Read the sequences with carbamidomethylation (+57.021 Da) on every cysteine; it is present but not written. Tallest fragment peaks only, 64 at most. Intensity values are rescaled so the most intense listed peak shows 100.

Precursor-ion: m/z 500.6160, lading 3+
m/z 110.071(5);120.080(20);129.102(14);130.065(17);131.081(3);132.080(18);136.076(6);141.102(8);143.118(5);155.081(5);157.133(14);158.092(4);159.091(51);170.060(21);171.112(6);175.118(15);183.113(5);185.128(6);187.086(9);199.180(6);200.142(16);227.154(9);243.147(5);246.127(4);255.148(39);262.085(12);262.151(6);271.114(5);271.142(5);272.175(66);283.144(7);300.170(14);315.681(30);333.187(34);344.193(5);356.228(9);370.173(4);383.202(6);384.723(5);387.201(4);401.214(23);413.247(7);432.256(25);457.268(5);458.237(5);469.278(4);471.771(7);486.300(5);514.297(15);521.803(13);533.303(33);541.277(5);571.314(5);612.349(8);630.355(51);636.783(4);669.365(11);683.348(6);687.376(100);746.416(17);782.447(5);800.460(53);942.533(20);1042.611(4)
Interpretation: WLSAK(+114.04)LGPTVASR [confident]
PTMs: a diglycine remnant of ubiquitin on K5 | Elemental formula: C67H110N20O19 | Calculated monoisotopic mass: 1498.8256 Da | Organism: Mus musculus | Neutral mass: 1498.826 Da | Order not shown by the fragments: W1-L2
Peak annotations: {"143.12": "internal LG-CO", "155.08": "internal GP", "158.09": "y1-NH3", "159.09": "Imm-W", "171.11": "internal LG", "175.12": "y1", "262.15": "y2", "272.18": "a2", "300.17": "b2", "315.68": "y6 2+", "333.19": "y3", "344.19": "y7 2+", "356.23": "internal K(+114.04)L", "383.20": "internal SAK(+114.04)-H2O", "387.20": "b3", "401.21": "internal SAK(+114.04)", "413.25": "internal K(+114.04)LG", "432.26": "y4", "458.24": "b4", "514.30": "internal LSAK(+114.04)", "521.80": "y9 2+", "533.30": "y5", "612.35": "y6-H2O", "630.36": "y6", "669.37": "y7-H2O", "683.35": "b5-NH3", "687.38": "y7", "782.45": "y8-H2O", "800.46": "y8"}

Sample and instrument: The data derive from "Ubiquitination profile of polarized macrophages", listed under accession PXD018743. The analysed material came from Mus musculus. Conditions of this sample: material: macrophages; treatment: lipopolysaccharide; extract: K-ε-GG ubiquitin remnant peptide enrichment. The digestion used trypsin. Fragmentation was carried out by HCD, with Q Exactive as the instrument.